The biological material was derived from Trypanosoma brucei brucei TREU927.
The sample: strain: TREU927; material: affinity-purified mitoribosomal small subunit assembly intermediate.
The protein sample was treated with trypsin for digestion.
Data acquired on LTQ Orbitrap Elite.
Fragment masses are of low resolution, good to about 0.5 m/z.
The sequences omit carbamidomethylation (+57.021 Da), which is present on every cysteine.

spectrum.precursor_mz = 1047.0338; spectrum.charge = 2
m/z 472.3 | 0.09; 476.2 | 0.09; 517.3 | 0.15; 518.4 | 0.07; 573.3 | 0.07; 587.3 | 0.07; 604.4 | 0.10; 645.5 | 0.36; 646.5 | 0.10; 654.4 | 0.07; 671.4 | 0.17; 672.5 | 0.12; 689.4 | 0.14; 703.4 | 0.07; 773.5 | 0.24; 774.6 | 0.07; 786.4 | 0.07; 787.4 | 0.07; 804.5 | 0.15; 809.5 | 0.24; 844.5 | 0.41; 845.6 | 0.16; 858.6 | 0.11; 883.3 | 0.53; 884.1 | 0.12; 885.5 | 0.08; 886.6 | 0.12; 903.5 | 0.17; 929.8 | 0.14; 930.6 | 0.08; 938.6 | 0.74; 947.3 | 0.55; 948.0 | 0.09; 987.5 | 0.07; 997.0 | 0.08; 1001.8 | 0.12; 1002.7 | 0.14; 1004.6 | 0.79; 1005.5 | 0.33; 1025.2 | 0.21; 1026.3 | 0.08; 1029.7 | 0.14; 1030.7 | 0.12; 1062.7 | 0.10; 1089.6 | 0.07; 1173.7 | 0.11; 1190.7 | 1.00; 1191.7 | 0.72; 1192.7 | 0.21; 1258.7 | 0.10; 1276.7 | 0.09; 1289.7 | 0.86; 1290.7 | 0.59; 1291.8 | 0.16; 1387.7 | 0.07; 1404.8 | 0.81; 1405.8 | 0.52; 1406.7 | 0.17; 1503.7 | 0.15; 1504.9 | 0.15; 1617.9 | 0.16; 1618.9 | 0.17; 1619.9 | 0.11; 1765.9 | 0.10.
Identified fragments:
- 517.3: y(4)
- 645.5: y(5)
- 773.5: y(6)
- 844.5: y(7)
- 1004.6: y(8)
- 1190.7: y(9)
- 1289.7: y(10)
- 1404.8: y(11)
- 1503.7: y(12)
- 1617.9: y(13)
- 809.5: y(13)^2+
- 883.3: y(14)^2+
- 947.3: y(15)^2+
- 476.2: b(4)
- 689.4: b(6)
- 804.5: b(7)
- 903.5: b(8)
- 1089.6: b(9)
- 1173.7: y(9)-17
- 1387.7: y(11)-17
- 573.3: b(5)-17
- 671.4: b(6)-18
- 786.4: b(7)-18
- 885.5: b(8)-18
- 646.5: y(5) iso1
- 774.6: y(6) iso1
- 845.6: y(7) iso1
- 1005.5: y(8) iso1
- 1191.7: y(9) iso1
- 1290.7: y(10) iso1
- 1405.8: y(11) iso1
- 1504.9: y(12) iso1
- 1618.9: y(13) iso1
Rank 1: TVQFNVDVWCAQQTLRK [99%]
Chemical formula: C92H145N27O27S; Mass error: +0.3 ppm; Bond coverage: 12 of 16; Protein: Uncharacterized protein (Tb08.4A8.150, Q57UZ6); Stretches of unproven order: T1-V2, T14-K17